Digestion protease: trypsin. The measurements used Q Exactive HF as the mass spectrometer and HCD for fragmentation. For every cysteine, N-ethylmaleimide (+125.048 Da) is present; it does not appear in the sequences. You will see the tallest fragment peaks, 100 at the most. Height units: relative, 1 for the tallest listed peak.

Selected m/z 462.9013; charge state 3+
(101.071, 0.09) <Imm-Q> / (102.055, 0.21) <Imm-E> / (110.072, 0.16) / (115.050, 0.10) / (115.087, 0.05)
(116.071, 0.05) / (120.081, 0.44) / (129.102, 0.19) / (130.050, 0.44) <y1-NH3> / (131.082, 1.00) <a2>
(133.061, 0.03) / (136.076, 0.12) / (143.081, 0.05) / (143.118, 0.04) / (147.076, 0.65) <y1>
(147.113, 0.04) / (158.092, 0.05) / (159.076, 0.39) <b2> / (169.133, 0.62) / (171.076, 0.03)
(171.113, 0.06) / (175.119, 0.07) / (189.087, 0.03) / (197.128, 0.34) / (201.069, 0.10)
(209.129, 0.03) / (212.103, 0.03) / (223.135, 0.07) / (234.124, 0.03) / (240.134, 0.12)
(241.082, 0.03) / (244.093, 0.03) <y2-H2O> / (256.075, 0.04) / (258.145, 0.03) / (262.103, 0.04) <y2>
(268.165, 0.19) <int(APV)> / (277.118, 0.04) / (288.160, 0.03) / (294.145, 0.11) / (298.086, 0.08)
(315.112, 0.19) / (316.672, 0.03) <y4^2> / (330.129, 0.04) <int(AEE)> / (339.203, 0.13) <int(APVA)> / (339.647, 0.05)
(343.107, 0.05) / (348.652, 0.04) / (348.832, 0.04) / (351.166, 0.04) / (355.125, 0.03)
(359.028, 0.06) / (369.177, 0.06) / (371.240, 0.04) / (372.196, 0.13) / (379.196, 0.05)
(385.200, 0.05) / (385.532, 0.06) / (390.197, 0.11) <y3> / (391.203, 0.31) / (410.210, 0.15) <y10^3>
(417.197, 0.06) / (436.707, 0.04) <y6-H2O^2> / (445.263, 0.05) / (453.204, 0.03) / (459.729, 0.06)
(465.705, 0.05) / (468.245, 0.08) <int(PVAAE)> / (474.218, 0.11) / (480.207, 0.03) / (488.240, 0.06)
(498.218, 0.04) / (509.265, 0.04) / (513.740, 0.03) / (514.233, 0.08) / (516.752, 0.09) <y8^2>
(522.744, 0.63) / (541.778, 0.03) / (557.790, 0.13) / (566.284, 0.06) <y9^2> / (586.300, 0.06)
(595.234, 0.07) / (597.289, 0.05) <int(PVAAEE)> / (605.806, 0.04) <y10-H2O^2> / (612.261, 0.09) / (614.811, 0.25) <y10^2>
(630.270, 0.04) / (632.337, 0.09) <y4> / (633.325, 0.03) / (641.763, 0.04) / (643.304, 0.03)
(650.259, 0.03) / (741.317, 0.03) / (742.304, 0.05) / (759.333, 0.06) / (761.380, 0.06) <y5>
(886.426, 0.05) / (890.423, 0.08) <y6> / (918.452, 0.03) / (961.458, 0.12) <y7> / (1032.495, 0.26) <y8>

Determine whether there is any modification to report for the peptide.
Yes, specifically a diglycine remnant of ubiquitin on K9.

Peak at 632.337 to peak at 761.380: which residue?
The difference is 129.043, which corresponds to glutamate (E), residue mass 129.043.

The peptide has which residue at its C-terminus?
Q, that is, glutamine.

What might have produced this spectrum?
SAPVAAEEK(gg)KDQ 0.85 or SAPVAAEEKK(gg)DQ 0.15
The fragments leave the site open.